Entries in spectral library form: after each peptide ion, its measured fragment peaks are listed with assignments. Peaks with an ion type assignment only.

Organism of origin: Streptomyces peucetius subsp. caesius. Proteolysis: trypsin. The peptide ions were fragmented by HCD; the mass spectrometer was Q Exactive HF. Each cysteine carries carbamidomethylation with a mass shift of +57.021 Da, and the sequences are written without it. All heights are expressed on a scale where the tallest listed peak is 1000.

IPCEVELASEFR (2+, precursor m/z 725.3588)
851.427/1000 [y7]
1239.572/890 [y10]
668.813/869 [y11++]
258.091/796 [int PC]
609.300/764 [y5]
950.493/749 [y8]
1079.536/720 [y9]
722.383/683 [y6]
387.133/669 [int PCE]
120.081/662 [immonium F]
322.188/596 [y2]
175.119/583 [y1]
230.096/511 [int PC-CO]
290.080/350 [int CE]
486.202/348 [int PCEV]
183.149/325 [a2]
229.119/256 [int EV]
211.144/189 [b2]
133.043/184 [immonium C(cam)]
538.259/179 [y4]
389.146/163 [int CEV]
201.124/152 [int EV-CO]
620.287/123 [y10++]
371.174/120 [b3]
199.070/115 [int SE-H2O]
615.243/113 [int PCEVE]
102.055/110 [immonium E]
158.093/110 [y1-NH3]
1336.614/103 [y11]
728.332/101 [b6]
833.420/95 [y7-H2O]
262.086/89 [int CE-CO]
500.220/84 [b4]
217.081/69 [int SE]
277.117/62 [int EF]
P(correct): 99%